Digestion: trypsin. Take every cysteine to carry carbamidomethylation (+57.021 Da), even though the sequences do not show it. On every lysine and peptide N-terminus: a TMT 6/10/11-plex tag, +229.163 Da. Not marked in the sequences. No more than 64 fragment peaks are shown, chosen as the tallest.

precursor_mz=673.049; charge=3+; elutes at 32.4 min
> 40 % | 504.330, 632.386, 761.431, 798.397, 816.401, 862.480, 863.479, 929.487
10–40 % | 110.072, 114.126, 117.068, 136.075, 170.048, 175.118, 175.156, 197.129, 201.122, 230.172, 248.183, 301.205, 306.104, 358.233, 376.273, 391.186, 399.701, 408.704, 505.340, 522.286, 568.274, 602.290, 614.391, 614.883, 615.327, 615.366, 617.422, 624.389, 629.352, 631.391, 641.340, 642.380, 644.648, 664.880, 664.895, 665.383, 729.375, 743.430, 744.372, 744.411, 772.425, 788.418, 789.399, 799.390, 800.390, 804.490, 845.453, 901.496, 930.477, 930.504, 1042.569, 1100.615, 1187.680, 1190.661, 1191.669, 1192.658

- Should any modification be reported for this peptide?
  No, nothing to report.

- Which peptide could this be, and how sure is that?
  QEQGGSILLTEQQK [high]

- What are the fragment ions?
  int SI = 201.122 | y1 = 376.273 | y2 = 504.330 | b3 = 615.327 | y3-NH3 = 615.366 | y3 = 632.386 | y10-NH3^2 = 664.880 | y10-NH3^2 iso1 = 665.383 | b5 = 729.375 | y4-H2O = 743.430 | y4-NH3 = 744.411 | y4 = 761.431 | b6-H2O = 798.397 | b6 = 816.401 | y5-NH3 = 845.453 | y5 = 862.480 | a7 = 901.496 | b7 = 929.487 | b8 = 1042.569

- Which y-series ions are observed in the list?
  y1, y2, y3, y4 and y5.

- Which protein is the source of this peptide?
  EF-hand domain-containing protein (HaLaN_06864, A0A699YM76, Haematococcus lacustris), residues 353 to 366; number of other genes with the same peptide: 1.

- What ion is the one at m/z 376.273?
  The ion observed at m/z 376.273 is y1. It represents the last residue (K), charge 1+.